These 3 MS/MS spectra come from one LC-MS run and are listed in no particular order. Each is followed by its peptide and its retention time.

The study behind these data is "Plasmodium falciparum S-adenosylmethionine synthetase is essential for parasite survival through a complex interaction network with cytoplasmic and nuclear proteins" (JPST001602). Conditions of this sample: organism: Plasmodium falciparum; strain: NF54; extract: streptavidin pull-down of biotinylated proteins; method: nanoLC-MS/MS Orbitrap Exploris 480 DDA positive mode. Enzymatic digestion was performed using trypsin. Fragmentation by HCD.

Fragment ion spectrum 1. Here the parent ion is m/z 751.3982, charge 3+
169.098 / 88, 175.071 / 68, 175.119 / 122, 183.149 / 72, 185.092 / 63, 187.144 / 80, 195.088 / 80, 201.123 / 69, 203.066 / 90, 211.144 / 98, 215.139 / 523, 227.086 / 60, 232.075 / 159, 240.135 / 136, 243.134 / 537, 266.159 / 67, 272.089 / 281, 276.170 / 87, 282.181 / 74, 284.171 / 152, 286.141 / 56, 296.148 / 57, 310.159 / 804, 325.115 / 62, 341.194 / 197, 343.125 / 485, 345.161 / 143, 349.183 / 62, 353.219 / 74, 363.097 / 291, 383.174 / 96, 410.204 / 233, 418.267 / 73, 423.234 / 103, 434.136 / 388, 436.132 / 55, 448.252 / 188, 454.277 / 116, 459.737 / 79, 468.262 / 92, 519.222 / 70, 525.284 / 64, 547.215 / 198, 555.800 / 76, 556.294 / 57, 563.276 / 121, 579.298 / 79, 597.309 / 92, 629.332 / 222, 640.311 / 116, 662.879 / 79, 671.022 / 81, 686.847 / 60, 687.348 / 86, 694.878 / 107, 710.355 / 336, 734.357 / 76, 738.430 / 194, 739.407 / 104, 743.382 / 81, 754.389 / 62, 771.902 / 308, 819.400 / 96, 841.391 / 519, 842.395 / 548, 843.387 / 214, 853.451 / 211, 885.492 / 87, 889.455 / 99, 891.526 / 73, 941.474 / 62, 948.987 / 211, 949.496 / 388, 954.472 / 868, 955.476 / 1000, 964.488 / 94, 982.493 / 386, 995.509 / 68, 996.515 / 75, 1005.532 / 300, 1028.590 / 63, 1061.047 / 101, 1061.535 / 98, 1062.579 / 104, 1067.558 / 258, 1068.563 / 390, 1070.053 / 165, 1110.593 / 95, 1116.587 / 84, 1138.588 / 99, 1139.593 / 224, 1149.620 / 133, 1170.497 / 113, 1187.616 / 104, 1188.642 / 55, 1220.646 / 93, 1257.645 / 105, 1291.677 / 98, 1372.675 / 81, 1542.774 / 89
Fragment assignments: 284.171 y2 +HK, 341.194 y3 +G, 454.277 y4 +L, 738.430 y7 +GNI, 853.451 y8 +D, 982.493 y9 +E, 1110.593 y10 +K, 555.800 y10^2, 1257.645 y11 +F, 629.332 y11^2, 1372.675 y12 +D, 686.847 y12^2, 743.382 y13^2 +I, 1542.774 y14 +G, 771.902 y14^2, 948.987 y15^2 +K[+226.0776], 1005.532 y16^2 +L, 1070.053 y17^2 +E, 243.134 b2 +IE, 995.509 b7, 266.159 y2-18, 964.488 y9-18, 996.515 y16-18^2, 1061.047 y17-18^2, 1061.535 y17-17^2, 215.139 a2, 286.141 int(GID), 525.284 int(LK[+226.0776]G), 579.298 int(ELK[+226.0776]-18), 597.309 int(ELK[+226.0776]), 640.311 int(K[+226.0776]GID), 687.348 y12^2+i, 949.496 y15^2+i
Peptide: IELK[+226.0776]GIDFKEDGNILGHK
Estimated confidence: highly likely, 90%
Alternative assignments: none in contention
Elution time: 34.2 minutes

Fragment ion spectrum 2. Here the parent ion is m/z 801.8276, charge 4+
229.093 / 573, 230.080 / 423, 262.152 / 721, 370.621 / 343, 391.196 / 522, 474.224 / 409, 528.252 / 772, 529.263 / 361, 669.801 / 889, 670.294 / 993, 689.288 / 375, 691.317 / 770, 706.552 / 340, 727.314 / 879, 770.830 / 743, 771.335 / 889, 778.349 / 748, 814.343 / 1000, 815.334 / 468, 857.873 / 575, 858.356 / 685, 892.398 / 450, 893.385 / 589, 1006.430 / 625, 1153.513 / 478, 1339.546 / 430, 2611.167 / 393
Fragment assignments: 262.152 y2 +SR, 391.196 y3 +E, 528.252 y4 +H, 691.317 y5 +Y, 778.349 y6 +S, 892.398 y7 +N, 1006.430 y8 +N, 1153.513 y9 +F, 669.801 y12^2 +GGA, 727.314 y13^2 +N[+0.9840], 770.830 y14^2 +S, 814.343 y15^2 +S, 857.873 y16^2 +S, 474.224 b4, 229.093 int(NN), 230.080 int(N[+0.9840]GG), 771.335 y14^2+i
Peptide: SKEEMSNNNNNNNSSSN[+0.9840]GGAFNNSYHESR
Estimated confidence: highly likely, 95%
Alternative assignments: none in contention
Elution time: 15.6 minutes

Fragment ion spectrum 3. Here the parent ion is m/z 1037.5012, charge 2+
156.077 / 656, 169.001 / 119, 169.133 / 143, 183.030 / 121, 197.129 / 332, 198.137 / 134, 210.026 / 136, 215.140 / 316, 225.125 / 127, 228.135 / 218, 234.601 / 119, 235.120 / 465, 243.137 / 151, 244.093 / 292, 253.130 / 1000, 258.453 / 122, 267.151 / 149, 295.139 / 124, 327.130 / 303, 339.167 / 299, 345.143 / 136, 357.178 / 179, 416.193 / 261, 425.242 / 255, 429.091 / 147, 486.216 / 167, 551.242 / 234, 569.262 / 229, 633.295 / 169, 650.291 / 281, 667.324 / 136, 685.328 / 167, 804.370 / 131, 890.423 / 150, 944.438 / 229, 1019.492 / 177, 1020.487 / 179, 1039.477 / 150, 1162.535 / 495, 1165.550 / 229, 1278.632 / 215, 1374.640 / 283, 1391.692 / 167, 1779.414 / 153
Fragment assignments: 156.077 y1 +H, 253.130 y2 +P, 416.193 y3 +Y, 650.291 y5 +YA, 1039.477 y8 +EFI, 1374.640 y11 +STF, 243.137 b2 +EL, 357.178 b3 +N, 486.216 b4 +E, 235.120 y2-18, 225.125 b2-18, 339.167 b3-18, 569.262 b5-18, 215.140 a2, 228.135 int(LN), 244.093 int(NE), 327.130 int(NET-18), 345.143 int(NET)
Peptide: ELNETISTFEFIYAYPH
Estimated confidence: almost certain, 99%
Alternative assignments: none in contention
Elution time: 42.0 minutes